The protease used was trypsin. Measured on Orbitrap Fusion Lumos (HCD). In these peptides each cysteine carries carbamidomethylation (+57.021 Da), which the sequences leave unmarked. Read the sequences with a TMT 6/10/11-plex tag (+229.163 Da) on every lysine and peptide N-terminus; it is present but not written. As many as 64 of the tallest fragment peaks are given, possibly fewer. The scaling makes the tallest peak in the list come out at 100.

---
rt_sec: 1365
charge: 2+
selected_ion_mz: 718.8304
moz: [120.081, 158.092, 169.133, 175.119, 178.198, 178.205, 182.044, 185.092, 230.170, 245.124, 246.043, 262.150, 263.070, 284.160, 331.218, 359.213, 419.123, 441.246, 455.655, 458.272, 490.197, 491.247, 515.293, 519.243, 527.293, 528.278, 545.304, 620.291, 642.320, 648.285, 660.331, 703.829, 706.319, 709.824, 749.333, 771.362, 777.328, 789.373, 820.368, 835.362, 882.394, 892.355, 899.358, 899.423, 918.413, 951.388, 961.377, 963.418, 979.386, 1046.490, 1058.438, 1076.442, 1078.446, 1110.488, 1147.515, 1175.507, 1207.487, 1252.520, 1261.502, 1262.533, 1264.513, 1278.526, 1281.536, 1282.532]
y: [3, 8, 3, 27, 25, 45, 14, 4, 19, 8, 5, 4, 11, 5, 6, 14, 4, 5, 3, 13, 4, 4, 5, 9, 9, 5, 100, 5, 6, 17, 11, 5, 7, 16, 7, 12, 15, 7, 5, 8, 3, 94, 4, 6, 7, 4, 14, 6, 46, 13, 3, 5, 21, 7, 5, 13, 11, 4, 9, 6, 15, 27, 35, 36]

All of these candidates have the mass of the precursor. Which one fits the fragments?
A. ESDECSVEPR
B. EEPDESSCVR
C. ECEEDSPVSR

Answer: C
Compare the matched b and y ions: 4 for A, 4 for B and 17 for C.

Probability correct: 99%
Peaks accounted for: 158.092 [y1-17], 175.119 [y1], 185.092 [int SP], 230.170 [cleaved tag], 245.124 [y2-17], 262.150 [y2], 284.160 [int SPV], 331.218 [a1], 359.213 [b1], 419.123 [int CEE], 441.246 [y4-17], 458.272 [y4], 491.247 [a2], 519.243 [b2], 527.293 [y5-18], 528.278 [y5-17], 545.304 [y5], 620.291 [a3], 642.320 [y6-18], 648.285 [b3], 660.331 [y6], 709.824 [precursor-18^2], 749.333 [a4], 771.362 [y7-18], 777.328 [b4], 789.373 [y7], 892.355 [b5], 918.413 [y8], 951.388 [a6], 961.377 [b6-18], 979.386 [b6], 1058.438 [b7-18], 1076.442 [b7], 1078.446 [y9], 1147.515 [a8], 1175.507 [b8], 1262.533 [b9]